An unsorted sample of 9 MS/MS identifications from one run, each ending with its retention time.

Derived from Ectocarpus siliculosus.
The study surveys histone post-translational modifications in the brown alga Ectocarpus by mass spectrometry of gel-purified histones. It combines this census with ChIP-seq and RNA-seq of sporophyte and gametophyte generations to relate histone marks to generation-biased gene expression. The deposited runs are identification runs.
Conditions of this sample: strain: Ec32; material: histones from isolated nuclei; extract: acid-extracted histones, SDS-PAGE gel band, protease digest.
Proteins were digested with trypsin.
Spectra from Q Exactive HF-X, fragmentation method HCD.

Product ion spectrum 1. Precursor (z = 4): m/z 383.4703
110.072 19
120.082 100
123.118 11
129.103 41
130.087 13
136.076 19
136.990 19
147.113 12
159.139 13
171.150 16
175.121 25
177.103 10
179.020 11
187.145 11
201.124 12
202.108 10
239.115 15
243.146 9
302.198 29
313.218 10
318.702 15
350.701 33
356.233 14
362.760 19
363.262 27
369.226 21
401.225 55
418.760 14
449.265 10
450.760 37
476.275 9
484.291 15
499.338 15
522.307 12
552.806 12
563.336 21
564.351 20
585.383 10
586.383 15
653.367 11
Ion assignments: 175.12 = y_1, 563.34 = y_4, 350.70 = y_5++, 401.23 = y_6++, 450.76 = y_7++, 552.81 = y_9++, 243.15 = b_2, 356.23 = b_3, 484.29 = b_5, 499.34 = y_4-CH4SO, 318.70 = y_5-CH4SO++, 369.23 = y_6-CH4SO++, 418.76 = y_7-CH4SO++, 201.12 = internal VT, 239.12 = internal TH, 110.07 = Imm-H, 120.08 = Imm-F
Assignment: NKIAGFVTHLM[Oxidation]KR, probability 99%
Retention time: 33.8 min

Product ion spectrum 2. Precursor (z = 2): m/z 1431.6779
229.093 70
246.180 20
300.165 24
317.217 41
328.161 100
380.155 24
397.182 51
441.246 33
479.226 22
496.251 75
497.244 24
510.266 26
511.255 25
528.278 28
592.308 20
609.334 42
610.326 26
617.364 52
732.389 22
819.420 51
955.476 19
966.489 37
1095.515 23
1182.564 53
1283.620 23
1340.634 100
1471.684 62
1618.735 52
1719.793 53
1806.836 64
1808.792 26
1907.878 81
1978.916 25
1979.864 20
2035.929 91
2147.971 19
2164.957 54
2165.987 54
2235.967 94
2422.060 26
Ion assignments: 246.18 = y_2, 317.22 = y_3, 617.36 = y_6, 732.39 = y_7, 819.42 = y_8, 966.49 = y_9, 1095.52 = y_10, 1182.56 = y_11, 1283.62 = y_12, 1340.63 = y_13, 1471.68 = y_14, 1618.74 = y_15, 1719.79 = y_16, 1806.84 = y_17, 1907.88 = y_18, 1978.92 = y_19, 2035.93 = y_20, 2164.96 = y_21, 2235.97 = y_22, 229.09 = b_3, 328.16 = b_4, 441.25 = b_5, 528.28 = b_6, 955.48 = b_11, 2147.97 = y_21-NH3, 510.27 = b_6-H2O, 511.26 = b_6-NH3, 609.33 = b_7-H2O, 610.33 = b_7-NH3, 300.17 = a_4
Assignment: NGGVLSVAEGATSTFMGTSEFSDNSVAVK, probability 99%
Retention time: 87.1 min

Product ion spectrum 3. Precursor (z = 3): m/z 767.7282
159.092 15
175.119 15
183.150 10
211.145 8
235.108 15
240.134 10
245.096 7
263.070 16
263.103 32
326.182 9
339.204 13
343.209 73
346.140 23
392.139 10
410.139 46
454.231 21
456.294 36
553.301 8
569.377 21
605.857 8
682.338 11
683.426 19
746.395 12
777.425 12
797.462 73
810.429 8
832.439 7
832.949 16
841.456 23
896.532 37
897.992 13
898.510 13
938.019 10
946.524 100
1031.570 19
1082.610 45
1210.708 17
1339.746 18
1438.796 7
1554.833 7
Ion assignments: 175.12 = y_1, 343.21 = y_3, 456.29 = y_4, 569.38 = y_5, 683.43 = y_6, 797.46 = y_7, 896.53 = y_8, 1082.61 = y_9, 1210.71 = y_10, 605.86 = y_10++, 1339.75 = y_11, 777.43 = y_13++, 841.46 = y_14++, 897.99 = y_15++, 946.52 = y_16++, 263.10 = b_2, 410.14 = b_3, 326.18 = y_3-NH3, 832.95 = y_14-NH3++, 938.02 = y_16-NH3++, 245.10 = b_2-H2O, 346.14 = b_3-CH4SO, 235.11 = a_2, 746.40 = p-CH4SO+++, 183.15 = internal PL-CO, 211.15 = internal PL, 263.07 = internal DM[Oxidation], 339.20 = internal PLQ, 454.23 = internal PLQD, 553.30 = internal PLQDV, 682.34 = internal PLQDVE, 159.09 = Imm-W
Assignment: FDM[Oxidation]PLQDVEKWVNNLLPAR, probability 99%
Retention time: 102.3 min

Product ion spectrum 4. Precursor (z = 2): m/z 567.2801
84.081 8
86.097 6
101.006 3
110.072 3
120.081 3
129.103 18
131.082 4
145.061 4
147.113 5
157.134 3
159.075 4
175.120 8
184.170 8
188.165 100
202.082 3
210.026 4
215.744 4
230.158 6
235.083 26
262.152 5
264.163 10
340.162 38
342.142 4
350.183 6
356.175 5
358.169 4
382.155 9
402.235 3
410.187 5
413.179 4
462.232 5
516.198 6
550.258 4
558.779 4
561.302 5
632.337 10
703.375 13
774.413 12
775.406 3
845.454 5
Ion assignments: 175.12 = y_1, 262.15 = y_2, 462.23 = y_4, 561.30 = y_5, 632.34 = y_6, 703.38 = y_7, 774.41 = y_8, 845.45 = y_9, 145.06 = b_2, 202.08 = b_3, 342.14 = b_5-H2O, 413.18 = b_6-H2O
Assignment: SGGSAAAAVAESR, probability 99%
Retention time: 25.4 min

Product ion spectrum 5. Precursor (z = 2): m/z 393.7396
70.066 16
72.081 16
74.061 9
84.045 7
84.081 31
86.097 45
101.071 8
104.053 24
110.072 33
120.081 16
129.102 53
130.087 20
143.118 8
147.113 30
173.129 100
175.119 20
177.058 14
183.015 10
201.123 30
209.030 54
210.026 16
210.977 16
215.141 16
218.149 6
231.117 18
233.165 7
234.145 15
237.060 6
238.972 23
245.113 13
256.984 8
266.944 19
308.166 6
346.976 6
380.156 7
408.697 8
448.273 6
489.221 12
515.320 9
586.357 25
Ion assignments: 147.11 = y_1, 218.15 = y_2, 515.32 = y_5, 586.36 = y_6, 201.12 = b_2, 129.10 = y_1-H2O, 130.09 = y_1-NH3, 74.06 = a_1, 173.13 = a_2, 70.07 = Imm-P, 72.08 = Imm-V, 84.08 = Imm-K-NH3, 86.10 = Imm-L/I
Assignment: TVAPSLAK, probability 99%
Retention time: 28.3 min

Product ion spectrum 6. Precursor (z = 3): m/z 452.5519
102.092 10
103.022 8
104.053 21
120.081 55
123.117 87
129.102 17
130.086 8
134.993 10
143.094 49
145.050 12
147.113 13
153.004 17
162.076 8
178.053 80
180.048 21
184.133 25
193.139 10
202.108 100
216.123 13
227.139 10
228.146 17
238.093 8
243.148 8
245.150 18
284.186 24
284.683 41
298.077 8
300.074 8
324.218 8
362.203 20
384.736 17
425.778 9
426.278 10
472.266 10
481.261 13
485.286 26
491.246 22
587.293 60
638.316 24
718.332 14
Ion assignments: 147.11 = y_1, 362.20 = y_4, 491.25 = y_5, 638.32 = y_6, 228.15 = b_2, 472.27 = b_4, 587.29 = b_5, 718.33 = b_6, 129.10 = y_1-H2O, 130.09 = y_1-NH3, 104.05 = Imm-M, 120.08 = Imm-F
Assignment: RAPFDMFEGGTK, probability 99%
Retention time: 52.9 min

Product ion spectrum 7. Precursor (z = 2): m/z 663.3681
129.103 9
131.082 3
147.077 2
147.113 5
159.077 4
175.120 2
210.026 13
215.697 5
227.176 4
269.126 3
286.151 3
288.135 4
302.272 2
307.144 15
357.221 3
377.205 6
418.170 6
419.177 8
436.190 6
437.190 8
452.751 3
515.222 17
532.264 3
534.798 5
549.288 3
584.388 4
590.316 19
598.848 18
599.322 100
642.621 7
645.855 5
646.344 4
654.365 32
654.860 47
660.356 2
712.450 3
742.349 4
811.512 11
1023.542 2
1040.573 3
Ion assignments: 147.11 = y_1, 584.39 = y_5, 712.45 = y_6, 811.51 = y_7, 598.85 = y_10++, 286.15 = b_2, 515.22 = b_4, 742.35 = b_6, 590.32 = b_10++, 129.10 = y_1-H2O, 269.13 = b_2-NH3, 654.37 = p-H2O++, 654.86 = p-NH3++
Assignment: ERNDVQPALRK, probability 99%
Retention time: 20.8 min

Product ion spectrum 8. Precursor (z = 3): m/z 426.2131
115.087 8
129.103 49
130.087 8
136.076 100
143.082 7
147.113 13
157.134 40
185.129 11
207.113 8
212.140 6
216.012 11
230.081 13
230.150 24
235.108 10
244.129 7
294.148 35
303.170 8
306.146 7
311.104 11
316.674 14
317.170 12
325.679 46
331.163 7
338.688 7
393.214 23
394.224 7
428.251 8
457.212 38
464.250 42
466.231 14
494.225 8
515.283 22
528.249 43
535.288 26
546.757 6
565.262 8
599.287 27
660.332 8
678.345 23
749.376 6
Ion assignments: 147.11 = y_1, 294.15 = y_2, 457.21 = y_3, 528.25 = y_4, 599.29 = y_5, 546.76 = y_9++, 185.13 = b_2, 428.25 = b_4, 515.28 = b_5, 678.35 = b_6, 129.10 = y_1-H2O, 130.09 = y_1-NH3, 230.15 = y_2-CH4SO, 393.21 = y_3-CH4SO, 464.25 = y_4-CH4SO, 535.29 = y_5-CH4SO, 660.33 = b_6-H2O, 331.16 = b_6-NH3++, 157.13 = a_2, 115.09 = internal AA-CO, 143.08 = internal AA, 207.11 = internal YA-CO, 235.11 = internal YA, 244.13 = internal KD, 306.15 = internal YAA, 311.10 = internal YM[Oxidation], 494.23 = internal KDSY, 136.08 = Imm-Y
Assignment: ALKDSYAAYM[Oxidation]K, probability 99%
Retention time: 29.8 min

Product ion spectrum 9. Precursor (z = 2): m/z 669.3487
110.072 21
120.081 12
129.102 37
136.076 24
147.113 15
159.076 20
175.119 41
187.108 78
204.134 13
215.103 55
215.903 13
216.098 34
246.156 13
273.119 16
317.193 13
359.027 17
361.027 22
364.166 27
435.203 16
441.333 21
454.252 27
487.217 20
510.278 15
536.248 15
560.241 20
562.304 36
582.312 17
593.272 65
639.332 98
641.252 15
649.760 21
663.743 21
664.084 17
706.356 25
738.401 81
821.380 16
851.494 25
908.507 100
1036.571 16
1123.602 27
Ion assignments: 175.12 = y_1, 246.16 = y_2, 317.19 = y_3, 454.25 = y_4, 582.31 = y_5, 639.33 = y_6, 738.40 = y_7, 851.49 = y_8, 908.51 = y_9, 1036.57 = y_10, 1123.60 = y_11, 562.30 = y_11++, 215.10 = b_2, 487.22 = b_5, 510.28 = y_10-NH3++, 187.11 = a_2, 216.10 = internal SQ, 273.12 = internal SQG, 110.07 = Imm-H
Assignment: DVSQGLVGQHAAR, probability 99%
Retention time: 31.5 min